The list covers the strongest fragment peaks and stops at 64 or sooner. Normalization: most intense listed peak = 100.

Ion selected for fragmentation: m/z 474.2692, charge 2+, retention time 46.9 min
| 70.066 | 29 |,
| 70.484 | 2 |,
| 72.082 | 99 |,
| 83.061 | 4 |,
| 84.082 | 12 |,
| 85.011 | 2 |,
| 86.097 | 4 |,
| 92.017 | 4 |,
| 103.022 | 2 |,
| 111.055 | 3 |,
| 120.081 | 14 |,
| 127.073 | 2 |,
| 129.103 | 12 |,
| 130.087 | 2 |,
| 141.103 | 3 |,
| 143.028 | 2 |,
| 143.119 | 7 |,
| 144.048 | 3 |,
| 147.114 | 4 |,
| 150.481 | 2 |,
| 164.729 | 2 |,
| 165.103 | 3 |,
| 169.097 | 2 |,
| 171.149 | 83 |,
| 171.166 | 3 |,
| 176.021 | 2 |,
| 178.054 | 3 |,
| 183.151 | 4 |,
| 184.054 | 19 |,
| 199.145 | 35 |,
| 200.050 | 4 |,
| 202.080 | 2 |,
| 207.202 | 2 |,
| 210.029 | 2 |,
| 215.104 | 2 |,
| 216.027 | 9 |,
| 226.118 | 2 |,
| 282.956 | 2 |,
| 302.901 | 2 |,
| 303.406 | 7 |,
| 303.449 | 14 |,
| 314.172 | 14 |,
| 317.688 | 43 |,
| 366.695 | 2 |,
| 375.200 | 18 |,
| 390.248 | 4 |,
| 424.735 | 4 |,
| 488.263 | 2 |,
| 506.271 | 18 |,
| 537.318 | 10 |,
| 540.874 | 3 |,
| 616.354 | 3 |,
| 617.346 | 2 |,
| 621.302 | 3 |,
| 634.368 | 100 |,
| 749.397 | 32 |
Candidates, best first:
1. VVDPFSRK	firm, 99%
Modified residues: none; Calculated monoisotopic mass: 946.5236 Da; Error: +0.2 ppm; Matched intensity: 78%; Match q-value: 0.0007; Protein's organism: Drosophila virilis; Observed mass: 946.524 Da
Peak labels: {"70.066": "P immonium", "72.082": "V immonium", "84.082": "K-NH3 immonium", "120.081": "F immonium", "129.103": "y1-H2O", "130.087": "y1-NH3", "147.114": "y1", "171.149": "a2", "199.145": "b2", "215.104": "VD internal", "314.172": "b3", "317.688": "y5++", "375.200": "y6++", "390.248": "y3", "424.735": "y7++", "488.263": "PFSR internal", "537.318": "y4", "616.354": "y5-H2O", "617.346": "y5-NH3", "634.368": "y5", "749.397": "y6"}

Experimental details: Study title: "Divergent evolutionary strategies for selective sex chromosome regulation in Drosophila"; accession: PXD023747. organism=Drosophila virilis. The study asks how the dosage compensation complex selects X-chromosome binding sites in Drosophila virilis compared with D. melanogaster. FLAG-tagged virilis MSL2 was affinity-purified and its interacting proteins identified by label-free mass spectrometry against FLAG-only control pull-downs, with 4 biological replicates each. Recorded for this sample: treatment: FLAG pull-down of MSL2vir-FLAG; extract: anti-FLAG affinity purification, on-bead tryptic digest. Digestion: trypsin. The spectra come from Q Exactive HF, and fragmentation was by HCD.